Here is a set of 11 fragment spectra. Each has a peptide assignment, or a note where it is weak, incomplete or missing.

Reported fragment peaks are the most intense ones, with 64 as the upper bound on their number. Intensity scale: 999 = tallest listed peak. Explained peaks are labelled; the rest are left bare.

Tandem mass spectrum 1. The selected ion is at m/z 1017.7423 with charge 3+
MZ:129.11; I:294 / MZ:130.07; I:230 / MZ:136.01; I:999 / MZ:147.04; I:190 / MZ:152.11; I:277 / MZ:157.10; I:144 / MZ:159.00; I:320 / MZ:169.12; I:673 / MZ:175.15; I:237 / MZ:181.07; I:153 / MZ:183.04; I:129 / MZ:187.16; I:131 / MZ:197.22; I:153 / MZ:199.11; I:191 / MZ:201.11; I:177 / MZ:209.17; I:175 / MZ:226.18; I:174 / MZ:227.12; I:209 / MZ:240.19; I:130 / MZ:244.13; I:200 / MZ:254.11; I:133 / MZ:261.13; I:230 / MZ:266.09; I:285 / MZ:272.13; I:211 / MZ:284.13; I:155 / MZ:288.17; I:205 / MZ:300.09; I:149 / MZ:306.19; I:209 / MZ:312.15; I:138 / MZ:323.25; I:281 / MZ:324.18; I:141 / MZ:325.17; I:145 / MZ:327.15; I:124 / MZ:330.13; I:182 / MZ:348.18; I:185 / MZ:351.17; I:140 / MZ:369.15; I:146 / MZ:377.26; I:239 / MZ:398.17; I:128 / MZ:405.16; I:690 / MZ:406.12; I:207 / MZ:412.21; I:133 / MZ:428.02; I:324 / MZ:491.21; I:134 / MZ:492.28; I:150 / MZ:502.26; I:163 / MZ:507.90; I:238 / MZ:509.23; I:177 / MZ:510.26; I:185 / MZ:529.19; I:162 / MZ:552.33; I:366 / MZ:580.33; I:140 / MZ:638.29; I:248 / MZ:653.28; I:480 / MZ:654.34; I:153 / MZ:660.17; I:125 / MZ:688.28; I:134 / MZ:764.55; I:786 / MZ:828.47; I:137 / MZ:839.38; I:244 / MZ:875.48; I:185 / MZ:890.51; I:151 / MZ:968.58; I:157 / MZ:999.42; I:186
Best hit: unassigned
Precursor neutral mass: 3050.205 Da

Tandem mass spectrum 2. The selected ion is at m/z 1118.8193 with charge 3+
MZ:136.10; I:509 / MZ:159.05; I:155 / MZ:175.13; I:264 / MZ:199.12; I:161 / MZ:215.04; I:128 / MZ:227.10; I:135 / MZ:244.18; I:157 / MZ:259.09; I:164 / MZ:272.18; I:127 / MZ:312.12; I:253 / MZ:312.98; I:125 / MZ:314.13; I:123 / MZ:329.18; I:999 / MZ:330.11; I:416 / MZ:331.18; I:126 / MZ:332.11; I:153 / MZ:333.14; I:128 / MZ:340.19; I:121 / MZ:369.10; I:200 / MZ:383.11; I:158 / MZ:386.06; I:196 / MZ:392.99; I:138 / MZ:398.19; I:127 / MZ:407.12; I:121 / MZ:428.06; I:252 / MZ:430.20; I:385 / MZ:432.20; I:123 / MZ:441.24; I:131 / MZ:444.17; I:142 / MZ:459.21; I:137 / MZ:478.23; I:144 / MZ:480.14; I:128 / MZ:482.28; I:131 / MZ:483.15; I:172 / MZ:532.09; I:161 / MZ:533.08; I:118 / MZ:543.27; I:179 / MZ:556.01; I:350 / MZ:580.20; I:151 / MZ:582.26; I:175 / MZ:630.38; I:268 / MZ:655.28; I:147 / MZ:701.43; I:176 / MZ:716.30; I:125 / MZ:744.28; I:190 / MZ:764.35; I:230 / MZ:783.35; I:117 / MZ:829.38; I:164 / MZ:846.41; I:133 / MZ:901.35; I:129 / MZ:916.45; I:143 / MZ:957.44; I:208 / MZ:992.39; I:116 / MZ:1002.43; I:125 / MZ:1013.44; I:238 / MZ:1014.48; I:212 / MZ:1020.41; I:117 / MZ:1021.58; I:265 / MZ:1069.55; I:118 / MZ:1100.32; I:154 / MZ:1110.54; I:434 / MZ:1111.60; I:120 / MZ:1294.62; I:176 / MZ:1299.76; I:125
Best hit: not identified
Precursor neutral mass: 3353.436 Da

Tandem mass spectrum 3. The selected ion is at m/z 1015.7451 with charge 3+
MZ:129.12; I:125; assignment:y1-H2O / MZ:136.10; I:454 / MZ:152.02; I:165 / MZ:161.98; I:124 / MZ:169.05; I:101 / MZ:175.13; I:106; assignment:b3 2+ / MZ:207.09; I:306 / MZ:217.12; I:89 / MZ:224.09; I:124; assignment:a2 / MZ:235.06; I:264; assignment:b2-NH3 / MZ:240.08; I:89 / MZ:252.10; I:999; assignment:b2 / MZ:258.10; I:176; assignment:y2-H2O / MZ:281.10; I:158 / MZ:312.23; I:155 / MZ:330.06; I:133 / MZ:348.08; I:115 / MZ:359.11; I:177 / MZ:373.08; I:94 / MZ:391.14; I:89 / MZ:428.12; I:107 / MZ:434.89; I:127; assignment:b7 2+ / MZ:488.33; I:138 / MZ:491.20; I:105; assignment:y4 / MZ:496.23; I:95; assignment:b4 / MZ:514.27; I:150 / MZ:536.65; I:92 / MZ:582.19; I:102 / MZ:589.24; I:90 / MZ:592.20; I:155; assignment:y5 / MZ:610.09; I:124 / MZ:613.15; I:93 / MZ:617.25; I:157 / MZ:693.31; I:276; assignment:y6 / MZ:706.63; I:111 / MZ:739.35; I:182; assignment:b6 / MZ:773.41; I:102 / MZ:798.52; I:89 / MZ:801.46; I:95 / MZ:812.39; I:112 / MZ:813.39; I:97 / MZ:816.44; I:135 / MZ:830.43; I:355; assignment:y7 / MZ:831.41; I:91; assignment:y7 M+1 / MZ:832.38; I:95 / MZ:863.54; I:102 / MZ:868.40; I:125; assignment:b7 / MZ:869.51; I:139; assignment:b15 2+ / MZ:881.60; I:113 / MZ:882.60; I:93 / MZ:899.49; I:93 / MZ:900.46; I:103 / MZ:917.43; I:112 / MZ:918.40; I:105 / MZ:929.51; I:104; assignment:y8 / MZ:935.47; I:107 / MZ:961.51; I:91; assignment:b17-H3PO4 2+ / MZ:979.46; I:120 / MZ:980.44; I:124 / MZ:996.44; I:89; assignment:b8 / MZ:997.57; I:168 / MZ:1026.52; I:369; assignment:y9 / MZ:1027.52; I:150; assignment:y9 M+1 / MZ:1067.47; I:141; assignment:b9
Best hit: HNPFNEEQAETAS[Phospho]SDTT[Phospho]PVHTTSQEK (confidence 0.20); HNPFNEEQAETAS[Phospho]S[Phospho]DTTPVHTTSQEK (confidence 0.15); HNPFNEEQAETASS[Phospho]DTT[Phospho]PVHTTSQEK (confidence 0.15); HNPFNEEQAET[Phospho]ASSDTT[Phospho]PVHTTSQEK (confidence 0.15)
Localization is not certain.
Precursor neutral mass: 3044.213 Da

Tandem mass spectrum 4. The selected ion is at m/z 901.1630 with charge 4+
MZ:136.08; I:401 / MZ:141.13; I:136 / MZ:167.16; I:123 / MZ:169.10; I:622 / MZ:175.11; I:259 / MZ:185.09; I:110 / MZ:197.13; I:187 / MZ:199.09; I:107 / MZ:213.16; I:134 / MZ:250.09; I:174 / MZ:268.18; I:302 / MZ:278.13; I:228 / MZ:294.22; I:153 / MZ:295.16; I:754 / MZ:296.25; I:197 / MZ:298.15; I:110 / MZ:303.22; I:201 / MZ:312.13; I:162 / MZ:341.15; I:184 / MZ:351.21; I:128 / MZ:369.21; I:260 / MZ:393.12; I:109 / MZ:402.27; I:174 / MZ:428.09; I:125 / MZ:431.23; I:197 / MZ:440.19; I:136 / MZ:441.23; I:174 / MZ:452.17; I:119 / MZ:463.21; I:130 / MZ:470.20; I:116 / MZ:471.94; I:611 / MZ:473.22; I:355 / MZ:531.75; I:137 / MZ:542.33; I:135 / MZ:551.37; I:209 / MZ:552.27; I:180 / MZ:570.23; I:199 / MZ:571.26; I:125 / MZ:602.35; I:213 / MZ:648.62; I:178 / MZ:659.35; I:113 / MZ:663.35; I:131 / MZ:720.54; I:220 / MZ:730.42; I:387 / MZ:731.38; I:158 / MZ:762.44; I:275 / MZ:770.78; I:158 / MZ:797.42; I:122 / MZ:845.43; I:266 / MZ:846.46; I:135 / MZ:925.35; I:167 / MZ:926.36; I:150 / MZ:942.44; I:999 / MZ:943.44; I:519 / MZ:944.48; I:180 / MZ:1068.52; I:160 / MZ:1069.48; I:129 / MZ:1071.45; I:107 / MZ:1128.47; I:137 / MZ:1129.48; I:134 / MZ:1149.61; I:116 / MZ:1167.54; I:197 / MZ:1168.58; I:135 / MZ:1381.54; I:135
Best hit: unidentified
Precursor neutral mass: 3600.623 Da

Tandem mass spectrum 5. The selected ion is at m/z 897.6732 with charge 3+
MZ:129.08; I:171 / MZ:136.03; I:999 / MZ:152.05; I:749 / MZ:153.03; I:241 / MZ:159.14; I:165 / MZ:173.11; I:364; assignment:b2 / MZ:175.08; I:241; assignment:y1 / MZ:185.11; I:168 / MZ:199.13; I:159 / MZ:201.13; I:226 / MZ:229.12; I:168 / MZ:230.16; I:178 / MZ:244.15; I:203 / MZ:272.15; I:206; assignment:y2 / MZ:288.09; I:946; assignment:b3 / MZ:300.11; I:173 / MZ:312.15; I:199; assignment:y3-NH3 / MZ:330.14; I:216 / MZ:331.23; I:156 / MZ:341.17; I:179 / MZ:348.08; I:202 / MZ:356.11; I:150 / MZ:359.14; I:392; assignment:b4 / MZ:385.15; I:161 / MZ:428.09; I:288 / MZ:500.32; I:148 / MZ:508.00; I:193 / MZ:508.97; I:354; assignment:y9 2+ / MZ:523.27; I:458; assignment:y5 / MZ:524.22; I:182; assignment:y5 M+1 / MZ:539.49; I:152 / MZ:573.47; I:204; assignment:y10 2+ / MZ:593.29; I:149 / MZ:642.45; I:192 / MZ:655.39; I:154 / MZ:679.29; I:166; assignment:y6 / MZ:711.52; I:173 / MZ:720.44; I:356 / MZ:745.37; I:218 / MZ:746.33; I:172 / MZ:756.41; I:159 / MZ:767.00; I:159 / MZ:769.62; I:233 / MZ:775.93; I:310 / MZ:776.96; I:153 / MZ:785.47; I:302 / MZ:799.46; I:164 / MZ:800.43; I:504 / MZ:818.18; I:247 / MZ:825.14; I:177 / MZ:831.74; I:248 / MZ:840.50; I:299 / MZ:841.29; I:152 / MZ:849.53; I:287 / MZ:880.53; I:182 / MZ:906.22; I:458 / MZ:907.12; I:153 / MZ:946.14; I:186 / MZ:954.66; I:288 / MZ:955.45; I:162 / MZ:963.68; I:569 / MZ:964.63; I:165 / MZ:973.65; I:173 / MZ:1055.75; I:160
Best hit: DGDALDLEES[Phospho]S[Phospho]S[Phospho]SEHAERPPGPR (confidence 0.40); DGDALDLEES[Phospho]S[Phospho]SS[Phospho]EHAERPPGPR (confidence 0.20); DGDALDLEES[Phospho]SS[Phospho]S[Phospho]EHAERPPGPR (confidence 0.20); DGDALDLEESS[Phospho]S[Phospho]S[Phospho]EHAERPPGPR (confidence 0.15)
Localization is not certain.
Source protein: Alpha-2A adrenergic receptor (Adra2a, Q01338)
Taxon: Mus musculus
Precursor neutral mass: 2689.998 Da

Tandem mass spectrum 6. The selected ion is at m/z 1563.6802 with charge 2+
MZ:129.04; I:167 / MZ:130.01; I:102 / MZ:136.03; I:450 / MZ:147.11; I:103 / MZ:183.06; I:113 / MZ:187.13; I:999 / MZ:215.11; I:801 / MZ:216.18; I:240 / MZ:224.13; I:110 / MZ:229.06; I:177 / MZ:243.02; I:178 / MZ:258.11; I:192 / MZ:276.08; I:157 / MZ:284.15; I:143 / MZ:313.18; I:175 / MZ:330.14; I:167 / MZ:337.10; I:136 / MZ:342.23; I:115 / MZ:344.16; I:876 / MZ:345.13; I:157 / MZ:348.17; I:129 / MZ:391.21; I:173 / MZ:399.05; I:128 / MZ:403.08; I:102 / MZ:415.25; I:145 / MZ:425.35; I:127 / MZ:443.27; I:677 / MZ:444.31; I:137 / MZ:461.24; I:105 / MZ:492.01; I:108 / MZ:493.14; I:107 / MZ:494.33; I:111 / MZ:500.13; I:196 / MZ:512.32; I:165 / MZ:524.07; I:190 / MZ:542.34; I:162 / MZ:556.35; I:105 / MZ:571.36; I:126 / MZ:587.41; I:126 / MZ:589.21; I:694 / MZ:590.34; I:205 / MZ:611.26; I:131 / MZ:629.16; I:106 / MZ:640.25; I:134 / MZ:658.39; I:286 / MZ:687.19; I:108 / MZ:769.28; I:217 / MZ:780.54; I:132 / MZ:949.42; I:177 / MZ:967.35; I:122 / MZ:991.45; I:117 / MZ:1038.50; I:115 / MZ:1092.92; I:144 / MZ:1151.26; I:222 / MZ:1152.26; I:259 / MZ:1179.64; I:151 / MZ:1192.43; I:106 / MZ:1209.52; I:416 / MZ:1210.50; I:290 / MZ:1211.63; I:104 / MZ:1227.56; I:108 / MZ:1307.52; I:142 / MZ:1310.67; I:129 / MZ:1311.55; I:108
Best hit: unknown
Precursor neutral mass: 3125.346 Da

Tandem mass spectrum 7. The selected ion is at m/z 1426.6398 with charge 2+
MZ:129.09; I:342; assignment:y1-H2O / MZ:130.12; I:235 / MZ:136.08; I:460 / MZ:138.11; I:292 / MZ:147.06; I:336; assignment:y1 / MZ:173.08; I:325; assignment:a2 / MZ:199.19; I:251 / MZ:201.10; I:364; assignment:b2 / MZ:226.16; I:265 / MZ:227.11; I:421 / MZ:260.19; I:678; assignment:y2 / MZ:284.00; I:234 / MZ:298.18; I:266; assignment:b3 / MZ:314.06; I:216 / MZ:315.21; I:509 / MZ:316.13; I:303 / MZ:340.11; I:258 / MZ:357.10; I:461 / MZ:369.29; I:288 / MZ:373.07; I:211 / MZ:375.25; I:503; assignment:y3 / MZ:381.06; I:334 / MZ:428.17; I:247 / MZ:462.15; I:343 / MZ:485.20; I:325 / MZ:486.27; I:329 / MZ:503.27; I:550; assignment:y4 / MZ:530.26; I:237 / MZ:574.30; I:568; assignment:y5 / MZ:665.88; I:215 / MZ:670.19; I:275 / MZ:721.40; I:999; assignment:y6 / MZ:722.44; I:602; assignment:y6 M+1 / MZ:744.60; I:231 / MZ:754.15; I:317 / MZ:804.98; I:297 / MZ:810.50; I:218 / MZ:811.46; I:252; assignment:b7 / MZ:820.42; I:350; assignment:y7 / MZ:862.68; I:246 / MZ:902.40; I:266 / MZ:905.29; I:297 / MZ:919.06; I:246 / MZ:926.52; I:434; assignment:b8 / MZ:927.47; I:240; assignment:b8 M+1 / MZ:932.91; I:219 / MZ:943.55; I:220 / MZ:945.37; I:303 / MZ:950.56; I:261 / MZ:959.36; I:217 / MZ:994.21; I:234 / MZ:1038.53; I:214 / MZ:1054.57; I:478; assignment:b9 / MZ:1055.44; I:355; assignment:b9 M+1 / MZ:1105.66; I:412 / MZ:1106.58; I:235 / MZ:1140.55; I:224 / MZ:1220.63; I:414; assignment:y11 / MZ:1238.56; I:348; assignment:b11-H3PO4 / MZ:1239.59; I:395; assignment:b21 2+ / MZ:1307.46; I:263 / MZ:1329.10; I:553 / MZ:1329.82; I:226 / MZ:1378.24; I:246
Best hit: SLPELDRDKS[Phospho]DS[Phospho]ETEGLVFAQDLK (confidence 0.75); SLPELDRDKS[Phospho]DSET[Phospho]EGLVFAQDLK (confidence 0.15); SLPELDRDKSDS[Phospho]ET[Phospho]EGLVFAQDLK (confidence 0.10)
Localization is not certain.
Source protein: Band 4.1-like protein 1 (Epb41l1, Q9Z2H5)
Taxon: Mus musculus
Precursor neutral mass: 2851.265 Da

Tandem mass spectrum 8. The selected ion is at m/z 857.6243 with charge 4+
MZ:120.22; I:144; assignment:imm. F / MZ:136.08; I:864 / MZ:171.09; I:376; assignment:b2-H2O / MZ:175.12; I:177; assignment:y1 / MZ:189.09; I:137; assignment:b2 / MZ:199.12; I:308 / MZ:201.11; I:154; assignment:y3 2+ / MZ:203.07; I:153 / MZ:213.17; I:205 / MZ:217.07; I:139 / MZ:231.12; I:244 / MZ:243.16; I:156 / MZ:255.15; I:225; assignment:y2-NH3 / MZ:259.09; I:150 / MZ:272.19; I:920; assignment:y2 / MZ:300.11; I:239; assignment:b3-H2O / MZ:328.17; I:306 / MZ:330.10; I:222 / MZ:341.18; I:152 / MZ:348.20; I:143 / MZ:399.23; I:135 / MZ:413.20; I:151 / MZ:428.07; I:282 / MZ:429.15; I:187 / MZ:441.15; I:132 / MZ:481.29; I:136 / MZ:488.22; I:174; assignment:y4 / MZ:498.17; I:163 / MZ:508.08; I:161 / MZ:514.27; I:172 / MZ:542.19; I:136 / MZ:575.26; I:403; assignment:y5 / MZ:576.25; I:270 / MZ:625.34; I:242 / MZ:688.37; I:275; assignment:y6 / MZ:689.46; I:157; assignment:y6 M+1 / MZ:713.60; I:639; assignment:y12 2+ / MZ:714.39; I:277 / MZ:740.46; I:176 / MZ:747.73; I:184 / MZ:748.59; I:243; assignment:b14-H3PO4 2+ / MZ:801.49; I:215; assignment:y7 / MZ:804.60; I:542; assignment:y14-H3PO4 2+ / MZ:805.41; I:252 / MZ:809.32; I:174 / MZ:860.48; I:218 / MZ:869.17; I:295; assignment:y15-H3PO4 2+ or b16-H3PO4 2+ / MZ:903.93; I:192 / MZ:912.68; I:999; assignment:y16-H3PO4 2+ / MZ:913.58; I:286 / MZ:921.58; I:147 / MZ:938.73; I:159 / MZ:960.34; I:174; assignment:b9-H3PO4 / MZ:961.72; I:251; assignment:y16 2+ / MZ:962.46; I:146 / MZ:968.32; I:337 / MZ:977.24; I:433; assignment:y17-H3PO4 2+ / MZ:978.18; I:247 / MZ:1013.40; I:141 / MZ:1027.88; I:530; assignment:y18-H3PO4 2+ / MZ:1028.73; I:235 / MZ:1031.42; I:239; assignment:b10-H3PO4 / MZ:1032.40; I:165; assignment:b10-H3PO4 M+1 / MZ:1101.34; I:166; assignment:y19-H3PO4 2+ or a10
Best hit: STEES[Phospho]LSEDAFTESELS[Phospho]PIREELLSSEPR (confidence 0.40); STEESLS[Phospho]EDAFTESELS[Phospho]PIREELLSSEPR (confidence 0.25); S[Phospho]TEESLSEDAFTESELS[Phospho]PIREELLSSEPR (confidence 0.20); ST[Phospho]EESLSEDAFTESELS[Phospho]PIREELLSSEPR (confidence 0.10)
Localization is not certain.
Source protein: Oxidation resistance protein 1 (Oxr1, Q4KMM3)
Taxon: Mus musculus
Precursor neutral mass: 3426.468 Da

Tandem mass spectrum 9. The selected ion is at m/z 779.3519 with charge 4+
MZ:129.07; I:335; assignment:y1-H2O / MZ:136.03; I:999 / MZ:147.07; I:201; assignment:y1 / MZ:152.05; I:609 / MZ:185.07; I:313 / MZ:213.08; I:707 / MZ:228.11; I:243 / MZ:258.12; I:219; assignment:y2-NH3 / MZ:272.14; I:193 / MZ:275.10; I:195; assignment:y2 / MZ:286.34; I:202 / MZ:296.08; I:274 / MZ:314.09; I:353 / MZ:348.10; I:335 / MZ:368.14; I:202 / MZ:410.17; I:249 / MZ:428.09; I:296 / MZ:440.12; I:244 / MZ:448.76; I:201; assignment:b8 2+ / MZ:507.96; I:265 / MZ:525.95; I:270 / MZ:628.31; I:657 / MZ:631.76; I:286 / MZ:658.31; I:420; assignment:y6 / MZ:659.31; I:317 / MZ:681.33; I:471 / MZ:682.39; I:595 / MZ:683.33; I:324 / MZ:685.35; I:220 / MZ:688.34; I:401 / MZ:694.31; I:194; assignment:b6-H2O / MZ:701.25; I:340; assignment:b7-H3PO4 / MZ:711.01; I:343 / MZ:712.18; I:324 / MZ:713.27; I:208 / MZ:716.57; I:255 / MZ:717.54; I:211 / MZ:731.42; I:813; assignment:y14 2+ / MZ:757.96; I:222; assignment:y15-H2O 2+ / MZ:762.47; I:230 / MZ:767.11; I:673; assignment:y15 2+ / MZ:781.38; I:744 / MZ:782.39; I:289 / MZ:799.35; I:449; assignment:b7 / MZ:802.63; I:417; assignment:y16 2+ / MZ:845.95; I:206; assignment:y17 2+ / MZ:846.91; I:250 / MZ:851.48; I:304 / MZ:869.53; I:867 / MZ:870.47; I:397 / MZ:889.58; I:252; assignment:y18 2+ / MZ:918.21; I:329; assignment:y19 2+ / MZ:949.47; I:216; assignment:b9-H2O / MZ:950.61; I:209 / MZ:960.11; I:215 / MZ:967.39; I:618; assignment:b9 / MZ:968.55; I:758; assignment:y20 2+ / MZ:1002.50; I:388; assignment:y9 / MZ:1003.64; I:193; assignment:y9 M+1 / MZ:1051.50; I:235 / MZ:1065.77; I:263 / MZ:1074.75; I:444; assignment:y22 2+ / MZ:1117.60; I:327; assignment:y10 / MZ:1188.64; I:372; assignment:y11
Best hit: KLSS[Phospho]SESPAPDTGSSAASGEADTSRPGTQQK (confidence 0.40); KLS[Phospho]SSESPAPDTGSSAASGEADTSRPGTQQK (confidence 0.35); KLSSS[Phospho]ESPAPDTGSSAASGEADTSRPGTQQK (confidence 0.20); KLSSSES[Phospho]PAPDTGSSAASGEADTSRPGTQQK (confidence 0.05)
Localization is not certain.
Source protein: Kinesin-like protein KIF21A (Kif21a, Q9QXL2)
Taxon: Mus musculus
Precursor neutral mass: 3113.378 Da

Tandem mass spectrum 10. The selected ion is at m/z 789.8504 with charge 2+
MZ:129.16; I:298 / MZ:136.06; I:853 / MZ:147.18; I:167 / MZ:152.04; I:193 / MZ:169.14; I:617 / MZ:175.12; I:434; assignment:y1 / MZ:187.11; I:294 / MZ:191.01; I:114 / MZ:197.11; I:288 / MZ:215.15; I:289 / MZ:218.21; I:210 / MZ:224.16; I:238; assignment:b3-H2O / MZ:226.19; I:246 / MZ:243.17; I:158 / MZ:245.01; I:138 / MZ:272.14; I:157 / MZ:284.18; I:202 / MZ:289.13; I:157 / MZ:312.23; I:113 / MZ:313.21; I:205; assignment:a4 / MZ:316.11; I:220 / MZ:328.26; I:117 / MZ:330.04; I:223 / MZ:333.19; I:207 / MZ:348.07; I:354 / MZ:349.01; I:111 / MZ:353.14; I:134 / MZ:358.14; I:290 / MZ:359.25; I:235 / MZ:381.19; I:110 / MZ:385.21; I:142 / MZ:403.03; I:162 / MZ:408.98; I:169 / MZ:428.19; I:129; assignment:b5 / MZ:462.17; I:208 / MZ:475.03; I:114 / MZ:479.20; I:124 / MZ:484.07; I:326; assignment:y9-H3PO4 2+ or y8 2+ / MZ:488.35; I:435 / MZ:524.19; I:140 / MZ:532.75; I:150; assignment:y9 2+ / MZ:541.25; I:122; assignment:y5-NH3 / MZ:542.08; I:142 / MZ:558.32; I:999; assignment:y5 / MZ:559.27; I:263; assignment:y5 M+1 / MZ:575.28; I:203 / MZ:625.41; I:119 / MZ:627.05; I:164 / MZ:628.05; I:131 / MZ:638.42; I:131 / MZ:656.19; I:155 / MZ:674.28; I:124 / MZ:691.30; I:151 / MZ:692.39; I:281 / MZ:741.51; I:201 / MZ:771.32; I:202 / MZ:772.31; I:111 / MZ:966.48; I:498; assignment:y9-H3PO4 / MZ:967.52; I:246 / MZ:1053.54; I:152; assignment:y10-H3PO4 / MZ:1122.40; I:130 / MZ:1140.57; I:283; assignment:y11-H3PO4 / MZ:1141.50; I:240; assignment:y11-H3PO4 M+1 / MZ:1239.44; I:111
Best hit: GSPVSSPQNS[Phospho]PGTQR (confidence 0.98)
PTMs: phosphorylation on S10
Calculated monoisotopic mass: 1577.6835 Da
Precursor error: +1.7 ppm
Source protein: E3 ubiquitin-protein ligase HECW2 (Hecw2, Q6I6G8)
Taxon: Mus musculus
Precursor neutral mass: 1577.686 Da

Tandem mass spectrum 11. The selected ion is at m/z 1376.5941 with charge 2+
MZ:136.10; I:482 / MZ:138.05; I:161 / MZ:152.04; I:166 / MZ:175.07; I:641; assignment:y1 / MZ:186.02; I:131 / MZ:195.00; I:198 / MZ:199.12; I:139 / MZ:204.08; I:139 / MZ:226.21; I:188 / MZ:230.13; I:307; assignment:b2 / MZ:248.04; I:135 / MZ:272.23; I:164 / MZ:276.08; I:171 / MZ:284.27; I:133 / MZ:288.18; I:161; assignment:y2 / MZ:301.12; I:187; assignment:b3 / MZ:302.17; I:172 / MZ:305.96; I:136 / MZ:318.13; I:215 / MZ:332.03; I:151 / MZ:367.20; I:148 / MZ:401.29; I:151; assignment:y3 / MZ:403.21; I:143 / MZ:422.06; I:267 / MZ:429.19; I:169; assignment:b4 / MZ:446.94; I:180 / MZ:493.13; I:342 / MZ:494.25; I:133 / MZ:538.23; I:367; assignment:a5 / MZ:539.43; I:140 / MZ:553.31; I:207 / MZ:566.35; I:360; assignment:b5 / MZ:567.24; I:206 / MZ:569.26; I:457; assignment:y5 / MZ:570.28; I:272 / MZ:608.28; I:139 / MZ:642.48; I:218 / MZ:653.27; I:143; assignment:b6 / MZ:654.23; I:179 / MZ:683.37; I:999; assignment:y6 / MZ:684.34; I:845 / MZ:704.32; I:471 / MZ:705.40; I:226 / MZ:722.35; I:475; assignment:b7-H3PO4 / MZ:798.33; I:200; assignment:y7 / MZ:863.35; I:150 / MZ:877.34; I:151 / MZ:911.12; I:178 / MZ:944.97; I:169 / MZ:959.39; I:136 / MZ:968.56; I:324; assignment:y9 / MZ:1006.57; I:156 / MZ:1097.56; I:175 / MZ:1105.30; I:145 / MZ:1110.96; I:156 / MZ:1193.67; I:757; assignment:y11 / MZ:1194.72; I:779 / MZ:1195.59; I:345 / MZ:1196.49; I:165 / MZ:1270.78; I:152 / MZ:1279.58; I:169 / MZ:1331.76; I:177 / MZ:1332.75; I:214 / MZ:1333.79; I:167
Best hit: TQAQHSS[Phospho]PGEMASS[Phospho]PQGLDNPALLR (confidence 0.50); TQAQHSSPGEMAS[Phospho]S[Phospho]PQGLDNPALLR (confidence 0.25); TQAQHSS[Phospho]PGEMAS[Phospho]SPQGLDNPALLR (confidence 0.10); TQAQHS[Phospho]SPGEMASS[Phospho]PQGLDNPALLR (confidence 0.10)
Localization is not certain.
Source protein: Protein DDI1 homolog 2 (Ddi2, A2ADY9)
Taxon: Mus musculus
Precursor neutral mass: 2751.174 Da

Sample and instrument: Sample organism: Mus musculus. What were the spectra measured on? Orbitrap Fusion Lumos. Fragments were measured at unit resolution, so match them within 0.5 m/z.